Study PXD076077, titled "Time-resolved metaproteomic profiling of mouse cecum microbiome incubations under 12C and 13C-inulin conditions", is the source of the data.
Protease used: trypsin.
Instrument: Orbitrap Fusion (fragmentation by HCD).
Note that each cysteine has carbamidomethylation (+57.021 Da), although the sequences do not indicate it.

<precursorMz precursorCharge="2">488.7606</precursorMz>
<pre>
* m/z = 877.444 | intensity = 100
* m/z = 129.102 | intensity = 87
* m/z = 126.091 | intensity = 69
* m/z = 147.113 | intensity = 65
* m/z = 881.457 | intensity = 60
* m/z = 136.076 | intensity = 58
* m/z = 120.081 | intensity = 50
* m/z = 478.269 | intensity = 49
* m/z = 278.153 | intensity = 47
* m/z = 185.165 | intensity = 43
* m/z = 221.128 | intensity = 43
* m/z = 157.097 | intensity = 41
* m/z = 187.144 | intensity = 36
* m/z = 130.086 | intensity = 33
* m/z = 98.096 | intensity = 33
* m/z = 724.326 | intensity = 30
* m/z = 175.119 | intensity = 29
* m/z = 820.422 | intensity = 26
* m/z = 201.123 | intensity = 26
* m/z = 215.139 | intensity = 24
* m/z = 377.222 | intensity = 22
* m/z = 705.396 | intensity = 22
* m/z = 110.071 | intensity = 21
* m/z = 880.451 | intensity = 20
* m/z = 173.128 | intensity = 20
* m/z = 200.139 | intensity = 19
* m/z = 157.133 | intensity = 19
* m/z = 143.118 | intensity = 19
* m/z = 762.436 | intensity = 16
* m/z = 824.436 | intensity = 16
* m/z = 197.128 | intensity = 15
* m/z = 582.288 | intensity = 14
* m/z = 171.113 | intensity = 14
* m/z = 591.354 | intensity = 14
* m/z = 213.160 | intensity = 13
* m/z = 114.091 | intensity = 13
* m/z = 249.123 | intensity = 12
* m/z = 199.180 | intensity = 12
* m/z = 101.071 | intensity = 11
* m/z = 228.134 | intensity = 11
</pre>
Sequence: VGDNITVMK (prob. 99%)
Formula: C41H73N11O14S; Calculated monoisotopic mass: 975.5059 Da; Bonds covered: 8 of 8; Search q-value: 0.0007; Neutral mass: 975.507 Da
Fragment matches: y1+ (147.113), y2+ (278.153), y3+ (377.222), y4+ (478.269), y5+ (591.354), y6+ (705.396), y7+ (820.422), y8+ (877.444), b2+ (157.097), y1-NH3+ (130.086), b6-H2O+ (582.288), a2+ (129.102), int TV-CO (173.128), int IT-CO (187.144), int IT-H2O (197.128), int NI-CO (200.139), int TV (201.123), int IT (215.139), int NI (228.134)